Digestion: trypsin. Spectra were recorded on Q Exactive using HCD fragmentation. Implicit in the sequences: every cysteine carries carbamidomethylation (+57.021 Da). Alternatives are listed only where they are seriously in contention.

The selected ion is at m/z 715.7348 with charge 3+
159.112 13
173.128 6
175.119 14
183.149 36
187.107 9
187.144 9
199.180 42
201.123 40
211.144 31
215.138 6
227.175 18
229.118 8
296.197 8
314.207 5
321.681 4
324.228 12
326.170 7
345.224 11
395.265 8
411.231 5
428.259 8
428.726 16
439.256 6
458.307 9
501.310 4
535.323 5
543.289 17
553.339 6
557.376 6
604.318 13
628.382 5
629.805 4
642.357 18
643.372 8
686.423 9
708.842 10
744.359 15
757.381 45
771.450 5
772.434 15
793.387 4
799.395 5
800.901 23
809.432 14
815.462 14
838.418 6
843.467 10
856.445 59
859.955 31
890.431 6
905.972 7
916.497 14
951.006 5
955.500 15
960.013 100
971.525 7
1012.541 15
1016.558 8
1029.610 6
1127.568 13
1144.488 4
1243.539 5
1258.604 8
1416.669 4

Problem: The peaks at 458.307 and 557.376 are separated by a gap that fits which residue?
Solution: The spacing of 99.069 matches valine (V), whose residue mass is 99.068.

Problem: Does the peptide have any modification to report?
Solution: Negative.

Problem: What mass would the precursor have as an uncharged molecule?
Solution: 2144.183 Da, where the mass equals 3 times (m/z − 1.00728).

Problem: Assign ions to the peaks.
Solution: y1 +R (175.119), y3 +GL (345.224), y4 +I (458.307), y5 +V (557.376), y6 +E (686.423), y7 +E (815.462), y14^2 (809.432), y15^2 +T (859.955), y16^2 +I (916.497), y17^2 +S (960.013), y18^2 +L (1016.558), b2 +LL (227.175), b3 +S (314.207), y17-H2O^2 (951.006), b3-H2O (296.197), a2 (199.180), internal ITGR (428.259)

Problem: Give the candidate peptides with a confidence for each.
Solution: LLSITGRPYDTLEEVIGLR (prob. 0.99)

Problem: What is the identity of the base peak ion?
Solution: The ion y17^2 accounts for m/z 960.013: the last 17 residues (SITGRPYDTLEEVIGLR), charge 2+.

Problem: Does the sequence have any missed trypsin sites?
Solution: None.